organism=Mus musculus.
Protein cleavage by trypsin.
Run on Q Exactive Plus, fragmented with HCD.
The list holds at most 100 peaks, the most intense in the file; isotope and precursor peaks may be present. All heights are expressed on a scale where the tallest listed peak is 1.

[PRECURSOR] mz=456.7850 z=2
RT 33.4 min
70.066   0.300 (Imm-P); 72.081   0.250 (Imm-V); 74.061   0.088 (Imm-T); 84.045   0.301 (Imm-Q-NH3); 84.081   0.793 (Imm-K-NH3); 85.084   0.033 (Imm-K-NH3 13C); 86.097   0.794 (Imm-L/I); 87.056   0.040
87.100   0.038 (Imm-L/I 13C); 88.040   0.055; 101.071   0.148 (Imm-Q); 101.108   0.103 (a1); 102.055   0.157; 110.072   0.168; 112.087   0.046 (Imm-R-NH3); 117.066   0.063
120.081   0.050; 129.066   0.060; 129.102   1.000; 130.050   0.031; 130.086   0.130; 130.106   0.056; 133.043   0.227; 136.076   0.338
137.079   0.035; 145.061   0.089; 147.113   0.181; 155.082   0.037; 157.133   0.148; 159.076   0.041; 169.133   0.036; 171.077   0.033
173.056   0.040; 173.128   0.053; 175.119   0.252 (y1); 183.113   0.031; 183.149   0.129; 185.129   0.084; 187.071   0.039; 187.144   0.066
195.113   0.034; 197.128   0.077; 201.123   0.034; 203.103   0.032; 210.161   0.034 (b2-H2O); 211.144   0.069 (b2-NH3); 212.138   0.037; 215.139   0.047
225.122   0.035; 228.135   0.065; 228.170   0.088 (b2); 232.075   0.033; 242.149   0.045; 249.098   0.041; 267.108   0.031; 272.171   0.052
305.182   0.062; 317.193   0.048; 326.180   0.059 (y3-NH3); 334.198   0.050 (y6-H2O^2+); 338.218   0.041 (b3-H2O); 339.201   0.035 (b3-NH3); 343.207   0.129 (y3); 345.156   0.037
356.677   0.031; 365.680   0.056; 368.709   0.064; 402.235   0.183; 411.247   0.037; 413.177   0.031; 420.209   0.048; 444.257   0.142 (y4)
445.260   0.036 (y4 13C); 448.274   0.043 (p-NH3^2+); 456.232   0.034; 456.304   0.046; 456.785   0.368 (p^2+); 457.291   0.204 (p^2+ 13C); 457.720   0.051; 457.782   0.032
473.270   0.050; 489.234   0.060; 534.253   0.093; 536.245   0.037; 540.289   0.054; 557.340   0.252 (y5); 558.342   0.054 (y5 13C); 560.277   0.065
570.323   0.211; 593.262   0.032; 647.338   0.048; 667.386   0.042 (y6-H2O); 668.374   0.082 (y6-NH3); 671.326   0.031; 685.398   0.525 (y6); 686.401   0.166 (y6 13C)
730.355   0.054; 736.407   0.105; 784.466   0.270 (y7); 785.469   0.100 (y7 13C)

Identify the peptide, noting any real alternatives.
KVQLTPAR
Reliability: 99%
Alternatives: nothing close

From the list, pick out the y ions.
y1, y3, y4, y5, y6 and y7.